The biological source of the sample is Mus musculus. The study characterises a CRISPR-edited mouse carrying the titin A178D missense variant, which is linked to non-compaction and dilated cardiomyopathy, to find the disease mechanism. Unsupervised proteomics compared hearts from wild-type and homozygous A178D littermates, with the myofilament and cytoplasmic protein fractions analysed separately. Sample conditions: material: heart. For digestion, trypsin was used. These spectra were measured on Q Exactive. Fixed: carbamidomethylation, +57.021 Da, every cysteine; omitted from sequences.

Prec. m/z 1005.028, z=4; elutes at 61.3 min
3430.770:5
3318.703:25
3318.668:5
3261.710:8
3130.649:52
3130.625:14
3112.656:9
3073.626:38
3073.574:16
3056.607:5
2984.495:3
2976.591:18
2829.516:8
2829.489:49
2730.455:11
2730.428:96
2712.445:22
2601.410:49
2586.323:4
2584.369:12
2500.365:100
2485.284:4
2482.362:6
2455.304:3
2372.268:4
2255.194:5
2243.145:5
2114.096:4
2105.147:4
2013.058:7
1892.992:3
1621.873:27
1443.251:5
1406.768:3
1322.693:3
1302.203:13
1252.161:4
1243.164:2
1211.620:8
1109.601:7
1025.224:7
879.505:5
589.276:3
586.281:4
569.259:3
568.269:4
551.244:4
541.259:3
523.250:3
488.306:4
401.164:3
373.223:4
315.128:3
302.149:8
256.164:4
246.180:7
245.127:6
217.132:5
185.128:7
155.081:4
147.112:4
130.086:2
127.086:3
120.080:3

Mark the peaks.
{"120.080": "immonium F", "127.086": "int. GP-CO", "130.086": "y1-NH3", "147.112": "y1", "155.081": "int. GP", "185.128": "b2", "217.132": "int. PF-CO", "245.127": "int. PF", "246.180": "y2", "256.164": "b3", "302.149": "int. GPF", "315.128": "int. AEN", "488.306": "y4", "568.269": "b6-H2O", "569.259": "b6-NH3", "586.281": "b6", "1025.224": "y27 3+", "1211.620": "y10", "1443.251": "b28-H2O 2+", "1621.873": "y14", "1892.992": "y16", "2105.147": "y18", "2482.362": "y22-H2O", "2500.365": "y22", "2584.369": "y23-NH3", "2601.410": "y23", "2712.445": "y24-H2O", "2730.455": "y24", "2829.516": "y25", "2976.591": "y26", "3056.607": "y27-NH3", "3073.626": "y27", "3112.656": "y28-H2O", "3130.649": "y28", "3261.710": "y29", "3318.703": "y30"}

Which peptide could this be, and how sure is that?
{"IAAENSIGMGPFVETPNALVIRDPITVPERPEDLEVK": "99%"}

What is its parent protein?
Titin (Ttn, A2ASS6), residues 18479 to 18515.